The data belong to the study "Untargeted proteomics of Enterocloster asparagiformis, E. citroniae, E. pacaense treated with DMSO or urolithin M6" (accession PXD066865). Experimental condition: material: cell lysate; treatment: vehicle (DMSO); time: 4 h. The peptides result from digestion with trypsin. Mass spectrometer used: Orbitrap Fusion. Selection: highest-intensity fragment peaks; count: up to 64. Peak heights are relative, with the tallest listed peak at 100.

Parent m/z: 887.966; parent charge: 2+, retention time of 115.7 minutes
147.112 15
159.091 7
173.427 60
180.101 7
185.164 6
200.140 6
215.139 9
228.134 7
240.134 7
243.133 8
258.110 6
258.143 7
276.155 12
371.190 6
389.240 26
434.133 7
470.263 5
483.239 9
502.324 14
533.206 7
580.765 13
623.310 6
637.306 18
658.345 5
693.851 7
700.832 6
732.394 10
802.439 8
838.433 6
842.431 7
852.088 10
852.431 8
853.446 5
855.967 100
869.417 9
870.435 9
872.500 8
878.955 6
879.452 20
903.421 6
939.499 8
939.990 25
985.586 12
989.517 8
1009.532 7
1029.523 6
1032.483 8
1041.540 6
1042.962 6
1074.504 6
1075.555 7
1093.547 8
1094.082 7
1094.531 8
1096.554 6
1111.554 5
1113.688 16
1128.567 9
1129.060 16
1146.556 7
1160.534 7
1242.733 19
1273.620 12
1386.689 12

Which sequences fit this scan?
GNM(+15.99)DVEKLEQIILEK (confident, 99%)

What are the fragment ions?
ion	m/z
y1	147.11
y2	276.16
y3	389.24
y4	502.32
y7	872.50
y8	985.59
y9	1113.69
y10	1242.73
y13++	802.44
b4	434.13
b5	533.21
b8	903.42
b9	1032.48
b10	1160.53
b10++	580.77
b11	1273.62
b11++	637.31
b12	1386.69
b12++	693.85
y2-H2O	258.14
precursor-CH4SO++	855.97
precursor-H2O++	878.96
precursor-NH3++	879.45
LEQ internal	371.19

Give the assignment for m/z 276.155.
Peak at m/z 276.155, assigned y2: the last 2 residues (EK), charge 1+.

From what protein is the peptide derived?
Tryptophanase (ABID13_005285, A0A3E2VBV3, Enterocloster citroniae), residues 158 to 172.